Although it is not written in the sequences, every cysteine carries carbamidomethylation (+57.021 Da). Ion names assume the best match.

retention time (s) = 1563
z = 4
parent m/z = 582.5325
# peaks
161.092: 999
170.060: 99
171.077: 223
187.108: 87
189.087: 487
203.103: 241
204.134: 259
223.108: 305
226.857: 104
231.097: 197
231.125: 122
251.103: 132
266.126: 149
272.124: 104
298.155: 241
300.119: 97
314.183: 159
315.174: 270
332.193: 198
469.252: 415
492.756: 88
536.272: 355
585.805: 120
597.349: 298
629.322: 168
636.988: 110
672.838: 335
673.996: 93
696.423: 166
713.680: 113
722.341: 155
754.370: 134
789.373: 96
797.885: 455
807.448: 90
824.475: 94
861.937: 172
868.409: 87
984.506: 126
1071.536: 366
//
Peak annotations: 161.092 = a(2), 171.077 = b(2)-H2O, 187.108 = y(2)-NH3, 189.087 = b(2), 203.103 = int TE-CO, 204.134 = y(2), 223.108 = int SY-CO, 231.097 = int TE, 251.103 = int SY, 266.126 = int HQ, 272.124 = b(3)-H2O, 314.183 = y(3)-H2O, 332.193 = y(3), 469.252 = y(4), 492.756 = y(8)^2, 536.272 = y(9)^2, 585.805 = y(10)^2, 597.349 = y(5), 629.322 = y(11)^2, 636.988 = y(16)^3, 672.838 = y(12)^2, 713.680 = y(18)^3, 754.370 = y(13)^2, 789.373 = y(14)-NH3^2, 797.885 = y(14)^2, 807.448 = y(7)-NH3, 824.475 = y(7), 861.937 = y(15)^2, 984.506 = y(8), 1071.536 = y(9)
Best hit: TSTEWKSYSSVSCQVKHQGK - near certain
Monoisotopic mass: 2326.1012 Da | Precursor error: -0.1 ppm | Explained intensity: 83% | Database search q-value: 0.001 | Measured neutral mass: 2326.101 Da | Residues whose order the peaks leave open: T1-S2, T3-E4, Q14-V15, G19-K20

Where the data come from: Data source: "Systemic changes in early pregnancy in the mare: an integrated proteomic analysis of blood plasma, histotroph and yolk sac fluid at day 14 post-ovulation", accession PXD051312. Derived from Equus caballus. Plasma lysed in Na2CO3 with inhibitors, sonicated, urea/thiourea denatured, reduced (DTT), alkylated (iodoacetamide), Lys-C/trypsin digested, lipids precipitated with formic acid, desalted; processed in batches of 12; LC-MS/MS on Orbitrap (Exactive Plus / Exploris 480). Sample conditions: health: non-pregnant; time: day 14 post-ovulation. The digestion used trypsin. Acquired with HCD fragmentation.